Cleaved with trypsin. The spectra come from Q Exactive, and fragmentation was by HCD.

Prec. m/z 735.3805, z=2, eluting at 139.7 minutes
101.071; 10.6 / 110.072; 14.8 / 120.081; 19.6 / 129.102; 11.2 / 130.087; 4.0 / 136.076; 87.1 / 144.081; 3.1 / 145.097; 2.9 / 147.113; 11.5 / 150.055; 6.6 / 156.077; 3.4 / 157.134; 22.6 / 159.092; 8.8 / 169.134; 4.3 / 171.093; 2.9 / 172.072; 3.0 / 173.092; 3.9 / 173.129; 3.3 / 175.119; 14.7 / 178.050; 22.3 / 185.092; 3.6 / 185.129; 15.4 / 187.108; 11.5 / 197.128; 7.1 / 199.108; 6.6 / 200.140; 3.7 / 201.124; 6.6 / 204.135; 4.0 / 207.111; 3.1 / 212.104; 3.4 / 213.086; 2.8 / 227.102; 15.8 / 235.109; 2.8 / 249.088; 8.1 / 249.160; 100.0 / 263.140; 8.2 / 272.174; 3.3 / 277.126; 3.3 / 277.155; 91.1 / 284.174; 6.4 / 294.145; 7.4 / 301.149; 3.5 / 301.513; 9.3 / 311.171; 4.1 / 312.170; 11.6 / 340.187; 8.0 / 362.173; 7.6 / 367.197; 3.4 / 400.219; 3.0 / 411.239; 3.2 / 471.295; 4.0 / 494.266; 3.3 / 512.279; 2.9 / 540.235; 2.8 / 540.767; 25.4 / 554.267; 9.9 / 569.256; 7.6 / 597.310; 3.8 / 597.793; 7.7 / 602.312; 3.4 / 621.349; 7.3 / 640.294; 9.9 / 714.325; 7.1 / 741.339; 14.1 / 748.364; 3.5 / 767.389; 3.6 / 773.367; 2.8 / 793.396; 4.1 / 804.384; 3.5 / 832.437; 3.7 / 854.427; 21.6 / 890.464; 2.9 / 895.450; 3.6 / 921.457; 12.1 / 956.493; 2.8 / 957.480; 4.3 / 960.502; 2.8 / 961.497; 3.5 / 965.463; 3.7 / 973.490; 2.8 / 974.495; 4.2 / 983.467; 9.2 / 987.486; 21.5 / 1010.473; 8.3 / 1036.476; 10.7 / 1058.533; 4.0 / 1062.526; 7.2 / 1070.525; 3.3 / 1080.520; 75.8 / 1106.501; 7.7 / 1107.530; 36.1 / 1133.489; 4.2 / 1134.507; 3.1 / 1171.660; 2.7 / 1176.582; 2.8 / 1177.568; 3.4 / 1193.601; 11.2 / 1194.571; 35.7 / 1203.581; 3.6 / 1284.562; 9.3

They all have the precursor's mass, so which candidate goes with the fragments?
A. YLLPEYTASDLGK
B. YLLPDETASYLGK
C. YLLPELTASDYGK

Option C: YLLPELTASDYGK.

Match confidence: 99%
Peaks accounted for: 147.11 y1; 204.14 y2; 367.20 y3; 569.26 y5; 640.29 y6; 741.34 y7; 854.43 y8; 983.47 y9; 1080.52 y10; 540.77 y10^2; 1193.60 y11; 597.31 y11^2; 277.16 b2; 129.10 y1-H2O; 130.09 y1-NH3; 187.11 y2-NH3; 362.17 y7-H2O^2; 965.46 y9-H2O; 1176.58 y11-NH3; 249.16 a2; 145.10 int(TA-CO); 173.09 int(TA); 199.11 int(PE-CO); 227.10 int(PE); 340.19 int(LPE); 136.08 imm Y